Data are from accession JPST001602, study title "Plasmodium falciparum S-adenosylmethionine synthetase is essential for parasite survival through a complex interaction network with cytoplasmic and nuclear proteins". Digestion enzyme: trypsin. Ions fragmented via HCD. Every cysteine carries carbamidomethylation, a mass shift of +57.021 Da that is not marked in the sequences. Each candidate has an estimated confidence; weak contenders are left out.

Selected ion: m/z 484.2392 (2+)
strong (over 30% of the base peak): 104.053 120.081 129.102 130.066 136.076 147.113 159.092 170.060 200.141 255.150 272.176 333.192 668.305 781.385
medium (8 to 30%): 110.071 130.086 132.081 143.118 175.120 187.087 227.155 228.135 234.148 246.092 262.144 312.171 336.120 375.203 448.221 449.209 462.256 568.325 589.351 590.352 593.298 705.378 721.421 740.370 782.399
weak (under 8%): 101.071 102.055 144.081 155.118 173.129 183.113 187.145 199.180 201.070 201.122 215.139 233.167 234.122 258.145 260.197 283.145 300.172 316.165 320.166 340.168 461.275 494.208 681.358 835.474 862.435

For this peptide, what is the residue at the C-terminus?
It is lysine (K).

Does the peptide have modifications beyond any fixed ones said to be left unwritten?
No, none to report.

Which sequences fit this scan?
  WLGYDWK: high

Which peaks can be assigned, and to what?
* 159.092 = W immonium
* 333.192 = y2
* 272.176 = a2
* 668.305 = y5
* 129.102 = y1-H2O
* 136.076 = Y immonium
* 147.113 = y1
* 781.385 = y6
* 130.086 = y1-NH3
* 336.120 = GYD internal
* 448.221 = y3
* 300.172 = b2
* 316.165 = y2-NH3

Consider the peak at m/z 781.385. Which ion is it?
At m/z 781.385 the ion is y6, which denotes the last 6 residues (LGYDWK), charge 1+.